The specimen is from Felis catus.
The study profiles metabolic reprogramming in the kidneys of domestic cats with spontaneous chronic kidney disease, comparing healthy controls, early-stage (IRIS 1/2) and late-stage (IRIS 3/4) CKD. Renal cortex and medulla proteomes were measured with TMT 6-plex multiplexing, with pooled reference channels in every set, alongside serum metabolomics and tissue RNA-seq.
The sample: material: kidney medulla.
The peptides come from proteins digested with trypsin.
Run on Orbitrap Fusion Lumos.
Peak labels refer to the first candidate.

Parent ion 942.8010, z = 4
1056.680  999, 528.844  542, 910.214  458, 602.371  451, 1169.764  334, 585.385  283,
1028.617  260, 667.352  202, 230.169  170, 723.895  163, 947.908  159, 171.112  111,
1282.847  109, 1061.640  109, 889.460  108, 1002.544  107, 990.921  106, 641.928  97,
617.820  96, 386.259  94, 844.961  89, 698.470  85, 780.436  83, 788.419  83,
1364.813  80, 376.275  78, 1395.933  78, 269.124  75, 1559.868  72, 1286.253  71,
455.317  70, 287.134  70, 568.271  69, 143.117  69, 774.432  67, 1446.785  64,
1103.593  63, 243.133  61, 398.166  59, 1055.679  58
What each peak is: 143.117 (a_2), 171.112 (b_2), 230.169 (cleaved tag), 243.133 (LE internal), 269.124 (GTQ-H2O internal), 287.134 (GTQ internal), 376.275 (y_1), 455.317 (PK[TMT6plex] internal), 528.844 (y_5++), 568.271 (b_6-H2O), 585.385 (y_6++), 602.371 (y_3), 641.928 (y_7++), 698.470 (y_8++), 774.432 (PFK[TMT6plex]GD internal), 889.460 (PFK[TMT6plex]GDD internal), 910.214 (y_18+++), 947.908 (y_19+++), 990.921 (y_20+++), 1028.617 (y_21+++), 1056.680 (y_5), 1061.640 (y_22+++), 1169.764 (y_6), 1282.847 (y_7), 1364.813 (y_18++), 1395.933 (y_8)
Rank 1: VAEGTQVLELPFK[TMT6plex]GDDITMVLILPK[TMT6plex]PEK[TMT6plex]
Assignment confidence: 0.90
Modifications: a TMT 6/10/11-plex tag on K13, a TMT 6/10/11-plex tag on K25 and a TMT 6/10/11-plex tag on K28
Calculated monoisotopic mass: 3767.1767 Da
Intensity explained: 80%
Source protein: Serpin family C member 1 (SERPINC1, A0ABI7WBG2)
Species: Felis catus
Precursor neutral mass: 3767.175 Da
Residues the ladder does not order: V1-A2, E3-Q6, P11-V20, P24-K25, P26-E27